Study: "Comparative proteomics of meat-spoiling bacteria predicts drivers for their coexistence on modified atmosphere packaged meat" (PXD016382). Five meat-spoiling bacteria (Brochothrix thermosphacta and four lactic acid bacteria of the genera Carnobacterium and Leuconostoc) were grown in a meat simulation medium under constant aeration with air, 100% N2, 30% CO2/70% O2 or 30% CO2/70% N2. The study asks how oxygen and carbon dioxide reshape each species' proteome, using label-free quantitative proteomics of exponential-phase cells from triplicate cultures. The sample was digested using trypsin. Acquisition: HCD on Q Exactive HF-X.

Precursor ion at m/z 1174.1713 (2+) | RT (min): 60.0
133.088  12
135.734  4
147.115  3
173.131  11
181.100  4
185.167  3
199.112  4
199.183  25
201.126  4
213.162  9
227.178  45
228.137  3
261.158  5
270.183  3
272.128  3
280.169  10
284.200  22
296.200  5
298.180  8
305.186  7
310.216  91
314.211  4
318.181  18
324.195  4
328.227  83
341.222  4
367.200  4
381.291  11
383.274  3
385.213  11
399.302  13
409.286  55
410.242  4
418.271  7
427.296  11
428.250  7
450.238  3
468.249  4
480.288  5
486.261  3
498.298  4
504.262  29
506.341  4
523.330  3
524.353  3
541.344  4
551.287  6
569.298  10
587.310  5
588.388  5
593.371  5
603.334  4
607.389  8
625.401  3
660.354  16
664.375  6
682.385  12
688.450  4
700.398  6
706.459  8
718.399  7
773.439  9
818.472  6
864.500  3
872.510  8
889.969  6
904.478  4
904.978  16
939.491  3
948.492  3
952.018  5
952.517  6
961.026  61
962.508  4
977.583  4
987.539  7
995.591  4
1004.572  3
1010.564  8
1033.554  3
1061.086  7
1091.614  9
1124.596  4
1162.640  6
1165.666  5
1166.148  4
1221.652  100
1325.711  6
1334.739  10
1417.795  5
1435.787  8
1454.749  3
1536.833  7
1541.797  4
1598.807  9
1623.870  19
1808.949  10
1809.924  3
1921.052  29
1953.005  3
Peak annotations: 147.115 (y1 +K); 261.158 (y3 +GG); 318.181 (y4 +G); 504.262 (y5 +W); 603.334 (y6 +V); 660.354 (y7 +G); 773.439 (y8 +L); 872.510 (y9 +V); 987.539 (y10 +D); 1124.596 (y11 +H); 1221.652 (y12 +P); 1334.739 (y13 +I); 1435.787 (y14 +T); 718.399 (y14^2); 1536.833 (y15 +T); 1623.870 (y16 +S); 1921.052 (y19 +PTV); 961.026 (y19^2); 1010.564 (y20^2 +V); 1061.086 (y21^2 +T); 227.178 (b2 +LI); 328.227 (b3 +T); 427.296 (b4 +V); 524.353 (b5 +P); 625.401 (b6 +T); 952.018 (y19-H2O^2); 952.517 (y19-NH3^2); 310.216 (b3-H2O); 409.286 (b4-H2O); 506.341 (b5-H2O); 607.389 (b6-H2O); 706.459 (b7-H2O); 995.591 (b10-H2O); 199.183 (a2); 399.302 (a4); 1165.666 (prec-NH3^2); 173.131 (int. TV-CO); 181.100 (int. PT-H2O); 185.167 (int. VL-CO); 199.112 (int. PT); 201.126 (int. TV); 213.162 (int. VL); 270.183 (int. VLG); 280.169 (int. TVP-H2O); 296.200 (int. ITV-H2O); 298.180 (int. TVP); 314.211 (int. ITV); 385.213 (int. PTVS); 486.261 (int. PTVST); 587.310 (int. PTVSTT)
Interpretation: LITVPTVSTTIPHDVLGVWGGGK
Estimated confidence: 99%
PTMs: none
Calculated monoisotopic mass: 2346.2947 Da
Intensity explained: 74%
Source protein: Small ribosomal subunit protein uS5 (rpsE, A0AB35FZU4)
Position in protein: 73-95
Observed mass: 2346.328 Da